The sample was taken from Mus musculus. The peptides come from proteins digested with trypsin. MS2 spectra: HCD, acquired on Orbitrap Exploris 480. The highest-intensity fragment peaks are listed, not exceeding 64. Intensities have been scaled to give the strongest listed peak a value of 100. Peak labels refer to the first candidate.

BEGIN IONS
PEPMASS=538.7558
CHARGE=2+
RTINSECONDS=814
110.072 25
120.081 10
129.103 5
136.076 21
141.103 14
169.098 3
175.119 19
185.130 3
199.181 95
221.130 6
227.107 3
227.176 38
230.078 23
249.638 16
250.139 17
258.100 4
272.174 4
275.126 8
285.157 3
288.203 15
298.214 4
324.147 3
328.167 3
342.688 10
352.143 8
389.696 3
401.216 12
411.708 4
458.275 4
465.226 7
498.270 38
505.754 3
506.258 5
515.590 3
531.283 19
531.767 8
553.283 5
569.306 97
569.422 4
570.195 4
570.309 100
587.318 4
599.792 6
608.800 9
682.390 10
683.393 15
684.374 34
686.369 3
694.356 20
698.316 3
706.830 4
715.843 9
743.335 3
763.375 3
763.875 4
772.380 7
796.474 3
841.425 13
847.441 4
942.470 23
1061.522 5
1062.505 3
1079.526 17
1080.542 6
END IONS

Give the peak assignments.
y(1) +R 175.12; y(2) +P 272.17; y(4) +SV 458.28; y(5) +Q(+0.98) 587.32; y(6) +P 684.37; y(6)^2 342.69; y(7) +Y 847.44; b(2) +DN 230.08; y(4)-NH3^2 221.13; y(5)-H2O 569.31; y(5)-H2O^2 285.16; imm. Y 136.08

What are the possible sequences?
DNYPQ(+0.98)SVPR (0.99)